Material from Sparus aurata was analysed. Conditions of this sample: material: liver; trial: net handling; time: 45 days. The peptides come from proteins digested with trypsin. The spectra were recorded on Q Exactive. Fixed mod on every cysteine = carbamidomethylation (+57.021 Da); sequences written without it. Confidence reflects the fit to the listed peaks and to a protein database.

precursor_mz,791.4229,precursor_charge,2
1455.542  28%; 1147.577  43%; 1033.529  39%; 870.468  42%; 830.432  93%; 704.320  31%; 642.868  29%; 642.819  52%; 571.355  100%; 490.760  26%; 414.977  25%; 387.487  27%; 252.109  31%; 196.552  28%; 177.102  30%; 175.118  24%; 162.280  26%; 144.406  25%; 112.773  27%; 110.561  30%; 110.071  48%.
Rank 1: AILHNYSPDPVTVR
Confidence in the match: 90%
Other possibilities: none in contention
Modifications: none; Calculated monoisotopic mass: 1580.8311 Da; Intensity explained: 47%; Neutral mass: 1580.831 Da; Order not fixed by the main ion series: A1-L3, S7-D9, P10-V13
Annotation:
1455.542  28% [unknown]; 1147.577  43% [y10]; 1033.529  39% [y9]; 870.468  42% [y8]; 830.432  93% [unknown]; 704.320  31% [unknown]; 642.868  29% [unknown]; 642.819  52% [y11^2]; 571.355  100% [y5]; 490.760  26% [unknown]; 414.977  25% [unknown]; 387.487  27% [unknown]; 252.109  31% [int(HN)]; 196.552  28% [unknown]; 177.102  30% [unknown]; 175.118  24% [y1]; 162.280  26% [unknown]; 144.406  25% [unknown]; 112.773  27% [unknown]; 110.561  30% [unknown]; 110.071  48% [Imm-H].